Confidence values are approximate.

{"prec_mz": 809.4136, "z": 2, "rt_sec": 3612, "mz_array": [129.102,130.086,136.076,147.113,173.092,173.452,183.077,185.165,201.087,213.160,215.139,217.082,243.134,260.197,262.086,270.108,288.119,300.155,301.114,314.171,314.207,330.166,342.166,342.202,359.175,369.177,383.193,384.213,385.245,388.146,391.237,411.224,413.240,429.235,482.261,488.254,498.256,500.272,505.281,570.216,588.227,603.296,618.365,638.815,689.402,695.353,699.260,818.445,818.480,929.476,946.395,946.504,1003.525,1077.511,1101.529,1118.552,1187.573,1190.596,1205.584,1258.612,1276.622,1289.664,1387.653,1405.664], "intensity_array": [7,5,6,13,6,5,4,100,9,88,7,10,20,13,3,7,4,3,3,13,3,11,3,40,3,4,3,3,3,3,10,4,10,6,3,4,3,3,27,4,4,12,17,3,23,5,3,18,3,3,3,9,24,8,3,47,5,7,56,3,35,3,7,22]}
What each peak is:
m/z 147.113: y1 +K
m/z 260.197: y2 +L
m/z 391.237: y3 +M
m/z 505.281: y4 +N
m/z 618.365: y5 +L
m/z 689.402: y6 +A
m/z 818.445: y7 +E
m/z 946.504: y8 +Q
m/z 1003.525: y9 +G
m/z 1118.552: y10 +N[+0.9840]
m/z 1205.584: y11 +S
m/z 603.296: y11 2+
m/z 1276.622: y12 +A
m/z 638.815: y12 2+
m/z 1405.664: y13 +E
m/z 213.160: b2 +VL
m/z 342.202: b3 +E
m/z 413.240: b4 +A
m/z 500.272: b5 +S
m/z 129.102: y1-H2O
m/z 130.086: y1-NH3
m/z 488.254: y4-NH3
m/z 929.476: y8-NH3
m/z 1101.529: y10-NH3
m/z 1187.573: y11-H2O
m/z 1258.612: y12-H2O
m/z 1387.653: y13-H2O
m/z 482.261: b5-H2O
m/z 185.165: a2
m/z 314.207: a3
m/z 385.245: a4
m/z 173.092: internal EA-CO
m/z 183.077: internal EA-H2O
m/z 201.087: internal EA
m/z 215.139: internal LE-CO
m/z 243.134: internal LE
m/z 270.108: internal EAS-H2O
m/z 288.119: internal EAS
m/z 301.114: internal N[+0.9840]GQ
m/z 314.171: internal LEA
m/z 359.175: internal LNM
m/z 388.146: internal SN[+0.9840]GQ
Suggested sequence: VLEASN[+0.9840]GQEALNMLK (weak, 50%); alternatively VIEASN[+0.9840]GQEALNMLK (weak, 50%)
These differ only by I and L, which have the same mass.
Neutral mass: 1616.813 Da

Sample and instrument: The study's record names Sulfurospirillum multivorans and Sulfurospirillum cavolei NBRC 109482. Sample conditions: material: cells; extract: crude extract, short SDS gel cleanup. For digestion, trypsin was used. The fragmentation method was HCD, and the measurements were made on Orbitrap Fusion.